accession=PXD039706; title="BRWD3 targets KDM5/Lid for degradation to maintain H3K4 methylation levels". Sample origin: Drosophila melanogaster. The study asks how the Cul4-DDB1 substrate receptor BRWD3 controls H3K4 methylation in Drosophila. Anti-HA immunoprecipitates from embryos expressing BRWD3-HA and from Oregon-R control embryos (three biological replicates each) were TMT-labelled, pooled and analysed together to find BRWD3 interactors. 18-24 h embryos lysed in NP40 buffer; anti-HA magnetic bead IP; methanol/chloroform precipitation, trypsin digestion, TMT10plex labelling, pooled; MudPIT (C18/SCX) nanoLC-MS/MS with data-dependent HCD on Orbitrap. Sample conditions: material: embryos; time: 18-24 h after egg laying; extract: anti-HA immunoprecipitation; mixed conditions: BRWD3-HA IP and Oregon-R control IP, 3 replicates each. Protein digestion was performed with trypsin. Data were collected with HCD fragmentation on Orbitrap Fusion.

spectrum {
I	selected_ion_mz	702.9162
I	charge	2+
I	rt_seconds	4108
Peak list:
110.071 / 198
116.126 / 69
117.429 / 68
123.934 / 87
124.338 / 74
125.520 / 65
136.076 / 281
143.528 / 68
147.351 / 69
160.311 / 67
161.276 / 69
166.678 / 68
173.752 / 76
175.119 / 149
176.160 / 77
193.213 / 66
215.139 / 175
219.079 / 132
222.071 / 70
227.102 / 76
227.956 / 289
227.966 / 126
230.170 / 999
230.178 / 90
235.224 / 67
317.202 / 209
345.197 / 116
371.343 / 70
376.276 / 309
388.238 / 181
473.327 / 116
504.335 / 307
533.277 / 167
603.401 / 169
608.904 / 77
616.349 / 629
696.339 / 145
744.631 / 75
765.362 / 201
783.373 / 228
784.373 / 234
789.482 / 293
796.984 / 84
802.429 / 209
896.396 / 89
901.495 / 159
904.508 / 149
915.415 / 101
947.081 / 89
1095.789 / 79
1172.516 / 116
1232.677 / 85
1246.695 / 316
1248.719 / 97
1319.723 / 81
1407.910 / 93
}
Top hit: [TMT6plex]-SALDWVQK[TMT6plex], probability 99%
Modified residues: a TMT 6/10/11-plex tag on the N-terminus and a TMT 6/10/11-plex tag on K8
Molecular formula: C59[13C]8H107N13[15N]2O17
Precursor mass error: +0.0 ppm
Intensity explained: 42%
Bond coverage: 7 of 7
Protein: Villin-like protein quail (qua, Q23989)
Taxon: Drosophila melanogaster
Precursor neutral mass: 1403.818 Da
Peak labels:
230.17  cleaved tag
616.35  b4
376.28  y1
504.34  y2
789.48  y4
317.20  b1
802.43  b5
388.24  b2
603.40  y3
901.50  b6
904.51  y5
473.33  a3